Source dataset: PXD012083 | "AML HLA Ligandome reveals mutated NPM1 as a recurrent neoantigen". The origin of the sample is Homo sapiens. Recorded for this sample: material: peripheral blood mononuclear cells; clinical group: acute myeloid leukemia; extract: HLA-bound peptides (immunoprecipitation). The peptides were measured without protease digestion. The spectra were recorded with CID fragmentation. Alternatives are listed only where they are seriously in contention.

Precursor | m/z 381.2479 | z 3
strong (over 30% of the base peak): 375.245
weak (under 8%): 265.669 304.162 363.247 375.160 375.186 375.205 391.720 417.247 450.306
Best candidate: EIIKKLIER
Match probability: 99%
Other candidates: nothing close
Modifications: none
Mass error: -1.0 ppm
Intensity explained: 94%
Measured neutral mass: 1140.722 Da
Order not fixed by the main ion series: E1-I2, I3-K5, E8-R9
Assigned peaks:
precursor-H2O(3+): 375.25
y7(2+): 450.31
b6(2+): 363.25
y4(2+): 265.67
y2: 304.16
y3: 417.25